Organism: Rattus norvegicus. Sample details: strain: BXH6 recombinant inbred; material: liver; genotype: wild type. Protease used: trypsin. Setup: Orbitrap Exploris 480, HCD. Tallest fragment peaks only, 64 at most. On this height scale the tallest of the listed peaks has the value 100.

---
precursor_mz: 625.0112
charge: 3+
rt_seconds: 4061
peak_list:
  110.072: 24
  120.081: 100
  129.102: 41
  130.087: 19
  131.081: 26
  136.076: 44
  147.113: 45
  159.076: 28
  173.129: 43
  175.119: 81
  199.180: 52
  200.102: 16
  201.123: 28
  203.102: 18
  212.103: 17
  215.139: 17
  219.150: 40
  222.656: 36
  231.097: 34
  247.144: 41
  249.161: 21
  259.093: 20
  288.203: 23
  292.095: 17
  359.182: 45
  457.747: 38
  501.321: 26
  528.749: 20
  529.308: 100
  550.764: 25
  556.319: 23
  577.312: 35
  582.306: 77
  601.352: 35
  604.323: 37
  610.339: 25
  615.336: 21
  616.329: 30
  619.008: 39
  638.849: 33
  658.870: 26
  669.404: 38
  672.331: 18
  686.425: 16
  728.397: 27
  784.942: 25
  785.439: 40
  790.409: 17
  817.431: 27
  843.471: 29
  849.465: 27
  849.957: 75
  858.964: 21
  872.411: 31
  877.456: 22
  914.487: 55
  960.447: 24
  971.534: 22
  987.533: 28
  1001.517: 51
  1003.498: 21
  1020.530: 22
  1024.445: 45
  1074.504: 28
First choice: SAEIRDAETTLLELRR (confidence 0.99)
Modified residues: none
Theoretical neutral mass: 1872.0065 Da
Intensity explained: 34%
From protein: Keratin, type I cytoskeletal 18 (Krt18, Q5BJY9)
Position in protein: 279-294
Protein's organism: Rattus norvegicus
Stretches of unproven order: S1-A2, I4-R5, A7-E8, L12-E13, L14-R15
Matched peaks:
175.119	y1 +R
222.656	y3(2+) +LR
686.425	y5 +LE
601.352	y10(2+)
658.870	y11(2+) +D
529.308	y13(3+) +IR
159.076	b2 +SA
672.331	b6
872.411	b8 +AE
1074.504	b10 +TT
849.957	b15(2+)
556.319	y4-NH3
669.404	y5-NH3
728.397	y12-NH3(2+)
784.942	y13-NH3(2+)
849.465	y14-NH3(2+)
528.749	b10-H2O(2+)
131.081	a2
619.008	precursor-H2O(3+)
785.439	y13-NH3(2+) isotope